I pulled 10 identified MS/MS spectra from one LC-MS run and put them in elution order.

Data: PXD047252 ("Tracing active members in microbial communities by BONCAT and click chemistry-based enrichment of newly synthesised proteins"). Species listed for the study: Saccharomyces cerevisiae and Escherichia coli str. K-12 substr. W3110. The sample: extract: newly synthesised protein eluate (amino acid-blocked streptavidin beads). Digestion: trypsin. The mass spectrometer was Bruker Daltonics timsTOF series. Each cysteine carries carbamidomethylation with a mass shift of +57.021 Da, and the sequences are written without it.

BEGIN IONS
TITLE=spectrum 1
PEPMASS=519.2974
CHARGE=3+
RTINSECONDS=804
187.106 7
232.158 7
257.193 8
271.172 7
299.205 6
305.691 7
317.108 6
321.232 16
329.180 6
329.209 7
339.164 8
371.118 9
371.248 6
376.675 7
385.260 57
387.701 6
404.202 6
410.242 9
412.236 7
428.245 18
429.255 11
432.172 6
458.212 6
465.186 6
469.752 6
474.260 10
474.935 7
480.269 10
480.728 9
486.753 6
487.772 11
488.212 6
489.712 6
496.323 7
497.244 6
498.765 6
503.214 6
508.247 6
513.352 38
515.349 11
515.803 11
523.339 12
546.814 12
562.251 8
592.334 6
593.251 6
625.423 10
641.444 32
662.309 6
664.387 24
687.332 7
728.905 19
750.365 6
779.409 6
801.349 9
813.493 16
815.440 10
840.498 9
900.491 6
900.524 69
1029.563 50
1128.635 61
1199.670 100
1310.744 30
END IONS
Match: VEKAVESGDKKPLR
Match confidence: 0.99
Could also be: nothing close
Modifications: none
Bonds covered: 10 of 13
Taxon: Escherichia coli
Measured neutral mass: 1554.870 Da
Peak assignments:
271.172  y2-NH3+
299.205  internal KAV
321.232  y5++
329.180  internal EKA
385.260  y3+
410.242  b4-H2O+
428.245  b4+
496.323  y4-NH3+
513.352  y4+
641.444  y5+
664.387  y12++
728.905  y13++
813.493  y7+
900.524  y8+
1029.563  y9+
1128.635  y10+
1199.670  y11+
1310.744  y12-NH3+

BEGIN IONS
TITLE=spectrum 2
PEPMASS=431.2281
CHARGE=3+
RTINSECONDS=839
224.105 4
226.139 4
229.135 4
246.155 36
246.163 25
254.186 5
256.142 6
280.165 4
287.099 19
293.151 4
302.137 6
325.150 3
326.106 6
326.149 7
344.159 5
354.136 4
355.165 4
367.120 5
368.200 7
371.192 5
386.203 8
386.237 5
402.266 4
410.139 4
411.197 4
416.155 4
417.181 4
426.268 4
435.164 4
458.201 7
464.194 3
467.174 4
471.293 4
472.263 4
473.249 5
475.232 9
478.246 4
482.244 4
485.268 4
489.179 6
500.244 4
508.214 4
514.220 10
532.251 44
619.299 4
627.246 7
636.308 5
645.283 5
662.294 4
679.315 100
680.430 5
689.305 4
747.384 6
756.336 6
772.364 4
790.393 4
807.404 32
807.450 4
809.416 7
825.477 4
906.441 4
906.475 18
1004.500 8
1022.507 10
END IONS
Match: AAKDVKFGNDAR
Match confidence: 0.99
Could also be: nothing close
Modifications: none
Bonds covered: 6 of 11
Taxon: Escherichia coli
Measured neutral mass: 1290.662 Da
Peak assignments:
246.155  y2+
287.099  internal GND
344.159  y3-NH3+
368.200  b4-H2O+
386.203  b4+
458.201  y4-NH3+
471.293  internal KDVK
475.232  y4+
485.268  b5+
532.251  y5+
662.294  y6-NH3+
679.315  y6+
790.393  y7-NH3+
807.404  y7+
906.475  y8+

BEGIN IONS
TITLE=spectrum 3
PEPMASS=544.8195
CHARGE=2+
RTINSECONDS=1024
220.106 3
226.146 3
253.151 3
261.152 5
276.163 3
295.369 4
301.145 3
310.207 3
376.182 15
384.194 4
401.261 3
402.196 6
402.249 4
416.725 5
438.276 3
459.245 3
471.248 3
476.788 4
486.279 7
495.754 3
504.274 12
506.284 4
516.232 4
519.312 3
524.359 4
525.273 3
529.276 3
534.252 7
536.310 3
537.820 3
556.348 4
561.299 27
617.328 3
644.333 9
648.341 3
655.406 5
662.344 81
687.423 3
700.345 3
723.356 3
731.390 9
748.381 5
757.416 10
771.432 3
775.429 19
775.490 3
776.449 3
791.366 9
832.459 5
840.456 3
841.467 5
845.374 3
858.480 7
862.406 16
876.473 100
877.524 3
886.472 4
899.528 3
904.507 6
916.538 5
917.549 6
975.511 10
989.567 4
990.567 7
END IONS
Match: VITLTGKDGGK
Match confidence: 0.99
Could also be: nothing close
Modifications: none
Bonds covered: 8 of 10
Taxon: Escherichia coli
Measured neutral mass: 1087.624 Da
Peak assignments:
261.152  y3+
376.182  y4+
402.196  internal TGKD
486.279  y10-H2O++
504.274  y5+
536.310  p-NH3++
561.299  y6+
644.333  y7-H2O+
662.344  y7+
757.416  y8-H2O+
775.429  y8+
858.480  y9-H2O+
876.473  y9+
989.567  y10+

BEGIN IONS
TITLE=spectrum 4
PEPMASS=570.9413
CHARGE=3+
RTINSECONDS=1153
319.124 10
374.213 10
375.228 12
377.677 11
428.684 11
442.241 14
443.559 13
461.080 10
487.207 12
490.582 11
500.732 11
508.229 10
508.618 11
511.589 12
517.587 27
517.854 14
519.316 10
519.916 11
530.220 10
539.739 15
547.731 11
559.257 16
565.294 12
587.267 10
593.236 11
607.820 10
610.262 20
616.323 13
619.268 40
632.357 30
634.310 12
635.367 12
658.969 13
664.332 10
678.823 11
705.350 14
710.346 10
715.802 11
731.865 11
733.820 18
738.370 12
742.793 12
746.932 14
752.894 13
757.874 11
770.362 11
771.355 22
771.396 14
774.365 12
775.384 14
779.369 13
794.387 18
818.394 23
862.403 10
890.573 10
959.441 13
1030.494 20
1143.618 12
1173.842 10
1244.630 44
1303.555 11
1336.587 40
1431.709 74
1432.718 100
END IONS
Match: YDSTHGRFDGTVEVK
Match confidence: 0.90
Could also be: nothing close
Modifications: none
Bonds covered: 6 of 14
Taxon: Escherichia coli
Measured neutral mass: 1709.802 Da
Peak assignments:
375.228  y3+
610.262  b11-H2O++
619.268  b11++
632.357  y6+
664.332  y12-H2O++
774.365  y14++
1244.630  y11+
1336.587  b12+
1432.718  y13+

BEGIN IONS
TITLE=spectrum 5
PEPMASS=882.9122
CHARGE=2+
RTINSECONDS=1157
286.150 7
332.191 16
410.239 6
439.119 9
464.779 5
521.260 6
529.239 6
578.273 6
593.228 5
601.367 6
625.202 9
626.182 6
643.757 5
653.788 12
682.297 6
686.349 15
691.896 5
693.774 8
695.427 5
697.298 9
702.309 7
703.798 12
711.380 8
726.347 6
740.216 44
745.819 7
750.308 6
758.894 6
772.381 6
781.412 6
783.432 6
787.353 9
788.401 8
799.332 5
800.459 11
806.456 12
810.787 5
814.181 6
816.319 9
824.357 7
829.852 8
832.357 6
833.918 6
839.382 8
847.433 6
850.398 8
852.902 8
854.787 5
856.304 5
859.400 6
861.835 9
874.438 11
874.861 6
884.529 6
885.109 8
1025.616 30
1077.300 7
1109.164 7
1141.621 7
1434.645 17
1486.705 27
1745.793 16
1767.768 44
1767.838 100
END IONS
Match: YDDACDPKQAVAVANK
Match confidence: 0.99
Could also be: nothing close
Modifications: only the fixed ones
Bonds covered: 8 of 15
Measured neutral mass: 1763.810 Da
Peak assignments:
332.191  y3+
464.779  y9++
601.367  y6+
625.202  b5+
686.349  y13++
740.216  b6+
783.432  y8-NH3+
800.459  y8+
1025.616  y10+
1486.705  y14+

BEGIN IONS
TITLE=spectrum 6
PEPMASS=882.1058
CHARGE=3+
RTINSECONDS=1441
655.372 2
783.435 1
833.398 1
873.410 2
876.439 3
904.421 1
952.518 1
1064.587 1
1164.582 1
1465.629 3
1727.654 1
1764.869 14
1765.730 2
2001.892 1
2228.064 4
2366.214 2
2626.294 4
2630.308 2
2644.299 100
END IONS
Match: YDSTHGRFDGTVEVKDGHLIVNGK
Match confidence: 0.90
Could also be: nothing close
Modifications: none
Bonds covered: 7 of 23
Taxon: Escherichia coli
Measured neutral mass: 2643.296 Da
Peak assignments:
783.435  y15++
904.421  b16++
952.518  y9+
1465.629  b13+
2001.892  b18+
2228.064  b20+
2366.214  y22+
2644.299  p+

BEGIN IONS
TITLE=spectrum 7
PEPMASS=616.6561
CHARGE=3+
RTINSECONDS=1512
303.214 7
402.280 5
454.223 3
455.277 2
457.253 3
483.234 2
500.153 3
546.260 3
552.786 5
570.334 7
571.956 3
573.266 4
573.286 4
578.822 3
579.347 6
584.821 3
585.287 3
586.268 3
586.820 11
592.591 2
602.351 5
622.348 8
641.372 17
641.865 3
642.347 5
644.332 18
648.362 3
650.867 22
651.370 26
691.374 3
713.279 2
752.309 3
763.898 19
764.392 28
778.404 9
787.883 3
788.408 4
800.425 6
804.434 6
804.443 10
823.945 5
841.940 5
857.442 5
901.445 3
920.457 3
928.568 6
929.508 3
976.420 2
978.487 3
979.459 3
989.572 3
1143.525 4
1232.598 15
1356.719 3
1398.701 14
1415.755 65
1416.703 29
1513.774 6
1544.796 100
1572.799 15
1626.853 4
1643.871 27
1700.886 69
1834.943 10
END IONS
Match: FGVEDGSVEGLRAEVRK
Match confidence: 0.99
Could also be: nothing close
Modifications: none
Bonds covered: 10 of 16
Taxon: Escherichia coli
Measured neutral mass: 1846.946 Da
Peak assignments:
303.214  y2+
402.280  y3+
570.334  y10-NH3++
602.351  y5+
622.348  y11++
641.865  y12-H2O++
642.347  y12-NH3++
650.867  y12++
651.370  y12++ isotope
763.898  y14-H2O++
764.392  y14-NH3++
841.940  y16-H2O++
928.568  y8+
1415.755  y13+
1544.796  y14+
1626.853  y15-NH3+
1643.871  y15+
1700.886  y16+

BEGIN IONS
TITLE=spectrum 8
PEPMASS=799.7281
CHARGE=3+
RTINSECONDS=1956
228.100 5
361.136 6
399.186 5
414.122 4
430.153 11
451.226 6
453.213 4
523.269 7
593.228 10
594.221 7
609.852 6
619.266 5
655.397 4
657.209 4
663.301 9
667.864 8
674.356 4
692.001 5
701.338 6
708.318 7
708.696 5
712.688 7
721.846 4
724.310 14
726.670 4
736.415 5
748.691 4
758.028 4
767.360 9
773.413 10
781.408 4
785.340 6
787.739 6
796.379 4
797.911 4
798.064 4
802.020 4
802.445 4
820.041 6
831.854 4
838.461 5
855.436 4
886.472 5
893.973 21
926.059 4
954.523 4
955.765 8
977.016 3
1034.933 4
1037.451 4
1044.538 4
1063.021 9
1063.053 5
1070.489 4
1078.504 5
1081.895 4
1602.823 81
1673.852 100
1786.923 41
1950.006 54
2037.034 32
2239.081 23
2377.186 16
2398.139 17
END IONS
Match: SADSSYLAGPDDIYVSPSQIRR
Match confidence: 0.90
Could also be: nothing close
Modifications: none
Bonds covered: 9 of 21
Taxon: Escherichia coli
Measured neutral mass: 2396.162 Da
Peak assignments:
361.136  b4+
430.153  b5-H2O+
593.228  b6-H2O+
609.852  y10++
708.696  y19+++
724.310  b7+
773.413  y13++
893.973  y16++
1602.823  y14+
1673.852  y15+
1786.923  y16+
1950.006  y17+
2037.034  y18+
2239.081  y20+

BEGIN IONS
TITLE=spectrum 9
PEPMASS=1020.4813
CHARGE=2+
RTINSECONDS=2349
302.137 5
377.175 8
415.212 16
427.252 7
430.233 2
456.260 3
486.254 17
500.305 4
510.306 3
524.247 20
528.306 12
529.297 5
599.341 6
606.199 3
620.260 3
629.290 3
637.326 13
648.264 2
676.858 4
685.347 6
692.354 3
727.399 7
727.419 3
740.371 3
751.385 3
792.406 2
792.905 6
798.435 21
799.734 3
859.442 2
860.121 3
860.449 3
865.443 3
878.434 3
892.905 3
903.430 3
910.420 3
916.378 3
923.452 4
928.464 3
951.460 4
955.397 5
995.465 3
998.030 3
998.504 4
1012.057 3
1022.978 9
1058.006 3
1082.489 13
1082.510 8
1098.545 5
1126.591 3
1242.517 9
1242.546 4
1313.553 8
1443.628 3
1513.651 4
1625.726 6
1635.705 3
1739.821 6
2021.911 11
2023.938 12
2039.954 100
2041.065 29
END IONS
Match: TAEIIAQACGCDIIFDSR
Match confidence: 0.99
Could also be: nothing close
Modifications: only the fixed ones
Bonds covered: 11 of 17
Taxon: Escherichia coli
Measured neutral mass: 2038.948 Da
Peak assignments:
302.137  b3+
377.175  y3+
415.212  b4+
427.252  internal AEII
500.305  a5+
524.247  y4+
528.306  b5+
599.341  b6+
637.326  y5+
727.399  b7+
798.435  b8+
865.443  y7+
1082.489  y9+
1242.517  y10+
1313.553  y11+
1625.726  y14+
2039.954  p+

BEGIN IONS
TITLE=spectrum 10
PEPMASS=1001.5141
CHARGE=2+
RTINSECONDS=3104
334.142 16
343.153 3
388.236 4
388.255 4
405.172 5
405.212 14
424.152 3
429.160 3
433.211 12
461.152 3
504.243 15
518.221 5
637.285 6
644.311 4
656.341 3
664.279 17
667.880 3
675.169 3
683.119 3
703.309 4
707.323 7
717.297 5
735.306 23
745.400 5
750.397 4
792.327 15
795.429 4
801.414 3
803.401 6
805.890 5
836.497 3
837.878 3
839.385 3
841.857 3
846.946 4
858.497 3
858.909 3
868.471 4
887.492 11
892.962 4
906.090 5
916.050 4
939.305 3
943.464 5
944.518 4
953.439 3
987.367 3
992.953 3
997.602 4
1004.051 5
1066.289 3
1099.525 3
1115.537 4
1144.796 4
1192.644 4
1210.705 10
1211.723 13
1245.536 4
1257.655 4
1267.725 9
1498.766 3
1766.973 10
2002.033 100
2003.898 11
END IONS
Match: FADVACAGPLLAAELDALGK
Match confidence: 0.90
Could also be: nothing close
Modifications: only the fixed ones
Bonds covered: 9 of 19
Taxon: Escherichia coli
Measured neutral mass: 2001.014 Da
Peak assignments:
334.142  b3+
388.255  y4+
405.212  a4+
433.211  b4+
504.243  b5+
664.279  b6+
717.297  b7-H2O+
735.306  b7+
745.400  y7+
792.327  b8+
887.492  y9+
1115.537  b11+
1210.705  y12+
1267.725  y13+
1498.766  y15+
2002.033  p+